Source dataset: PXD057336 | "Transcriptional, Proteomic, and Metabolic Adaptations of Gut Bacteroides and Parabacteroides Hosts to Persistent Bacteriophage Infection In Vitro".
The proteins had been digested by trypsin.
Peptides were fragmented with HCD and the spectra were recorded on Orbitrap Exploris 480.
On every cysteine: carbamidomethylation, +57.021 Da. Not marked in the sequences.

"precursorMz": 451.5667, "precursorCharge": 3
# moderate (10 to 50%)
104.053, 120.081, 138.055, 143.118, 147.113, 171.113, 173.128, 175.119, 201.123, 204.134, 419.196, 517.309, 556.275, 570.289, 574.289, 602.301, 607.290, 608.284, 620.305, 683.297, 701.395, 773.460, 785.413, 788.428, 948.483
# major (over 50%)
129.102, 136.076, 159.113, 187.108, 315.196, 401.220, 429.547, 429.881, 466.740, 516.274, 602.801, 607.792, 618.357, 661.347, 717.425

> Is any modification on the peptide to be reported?
Nope.

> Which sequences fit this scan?
LGAYYSKPYYK (very strong)

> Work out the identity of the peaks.
129.102 y1-H2O | 136.076 imm(Y) | 143.118 a2 | 147.113 y1 | 171.113 b2 | 556.275 y8^2 | 570.289 y4 | 620.305 y10^2 | 785.413 y6 | 948.483 y7

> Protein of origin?
Outer membrane protein (DWZ95_20570, A0A415A8E5, Bacteroides intestinalis), residues 342 to 352 (shared; other genes: 5).

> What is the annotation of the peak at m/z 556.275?
m/z 556.275 is due to y8^2, that is, the last 8 residues (YYSKPYYK), charge 2+.

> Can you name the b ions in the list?
b2.

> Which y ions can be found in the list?
y1, y4, y6, y7, y8 and y10.